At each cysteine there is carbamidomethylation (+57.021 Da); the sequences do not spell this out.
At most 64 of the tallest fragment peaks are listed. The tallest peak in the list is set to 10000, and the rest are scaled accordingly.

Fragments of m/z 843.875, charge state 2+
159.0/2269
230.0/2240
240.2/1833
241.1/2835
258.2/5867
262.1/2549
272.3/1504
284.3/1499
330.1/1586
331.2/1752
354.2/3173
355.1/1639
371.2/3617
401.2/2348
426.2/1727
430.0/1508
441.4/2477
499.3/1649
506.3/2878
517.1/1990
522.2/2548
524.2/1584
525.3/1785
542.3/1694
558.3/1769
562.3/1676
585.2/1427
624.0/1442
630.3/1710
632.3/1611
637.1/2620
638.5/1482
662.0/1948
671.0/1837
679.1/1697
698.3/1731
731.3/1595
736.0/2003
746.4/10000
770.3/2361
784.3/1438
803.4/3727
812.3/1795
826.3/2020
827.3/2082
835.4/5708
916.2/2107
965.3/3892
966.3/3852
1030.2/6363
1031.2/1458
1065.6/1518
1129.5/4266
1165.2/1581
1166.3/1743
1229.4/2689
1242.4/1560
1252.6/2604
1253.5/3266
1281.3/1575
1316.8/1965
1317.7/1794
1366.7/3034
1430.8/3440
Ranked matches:
  QELSTVNMM[Oxidation]DEFAR (favoured)
  QELSTVNM[Oxidation]MDEFAR (outside chance)
The peaks do not settle the modification site.
Protein match: Guided entry of tail-anchored proteins factor 1 (GET1, O00258)
Species: Homo sapiens
Marked peaks under the best match:
522.2,y4
637.1,y5
784.3,y6
1229.4,y10
258.2,b2
371.2,b3
241.1,b2-NH3
542.3,b5-NH3
230.0,a2
630.3,a6

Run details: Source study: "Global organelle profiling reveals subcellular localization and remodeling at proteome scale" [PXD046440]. The study covers Homo sapiens and Human coronavirus OC43. The study maps the subcellular location of human proteins by immuno-capture of organelles and subcellular structures from HEK293 cells carrying CRISPR-introduced endogenous tags, followed by mass spectrometry. It also profiles how protein localization changes after infection with coronavirus OC43. A centrifugation-based nuclear/organelle/cytosol fractionation complements the immunoprecipitations. Sample details: strain: HEK293; material: cells. Proteins were digested with trypsin. The peptide ions were fragmented by HCD; the mass spectrometer was Orbitrap Fusion Lumos. Fragment tolerance: 0.5 m/z.